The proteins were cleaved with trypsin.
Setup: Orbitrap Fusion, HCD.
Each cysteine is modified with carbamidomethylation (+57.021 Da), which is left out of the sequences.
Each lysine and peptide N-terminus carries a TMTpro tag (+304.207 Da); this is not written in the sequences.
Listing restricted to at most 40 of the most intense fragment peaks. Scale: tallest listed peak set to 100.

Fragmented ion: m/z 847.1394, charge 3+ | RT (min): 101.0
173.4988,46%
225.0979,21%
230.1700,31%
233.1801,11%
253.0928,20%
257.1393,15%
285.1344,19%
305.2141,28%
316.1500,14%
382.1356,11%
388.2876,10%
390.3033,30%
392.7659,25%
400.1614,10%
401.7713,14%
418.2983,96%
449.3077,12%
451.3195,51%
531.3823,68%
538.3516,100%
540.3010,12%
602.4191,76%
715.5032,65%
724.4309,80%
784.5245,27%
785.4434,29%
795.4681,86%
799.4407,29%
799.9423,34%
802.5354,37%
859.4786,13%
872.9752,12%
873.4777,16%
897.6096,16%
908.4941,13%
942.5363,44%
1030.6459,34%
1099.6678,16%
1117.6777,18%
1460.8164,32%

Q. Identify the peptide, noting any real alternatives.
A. LIALSIDSVEDHFAWSK
Probability correct: 0.99

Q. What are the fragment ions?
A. int. DH-CO (225.0979) | int. DH (253.0928) | int. HF-CO (257.1393) | int. HF (285.1344) | tag ion (305.2141) | int. SID (316.1500) | int. EDH (382.1356) | a1 (390.3033) | int. DHF (400.1614) | b1 (418.2983) | y1 (451.3195) | b2 (531.3823) | y2 (538.3516) | y6(2+) (540.3010) | b3 (602.4191) | b4 (715.5032) | y3 (724.4309) | b5-H2O (784.5245) | y4 (795.4681) | b12(2+) (799.4407) | b12(2+) 13C (799.9423) | b5 (802.5354) | b13(2+) (872.9752) | b13(2+) 13C (873.4777) | b6-H2O (897.6096) | b14(2+) (908.4941) | y5 (942.5363) | b7 (1030.6459) | b8-H2O (1099.6678) | b8 (1117.6777) | b11 (1460.8164)

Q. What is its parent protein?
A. Peroxiredoxin-6 (Prdx6, O35244), residues 68 to 84.

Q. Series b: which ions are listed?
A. b1, b2, b3, b4, b5, b7, b8, b11, b12, b13 and b14.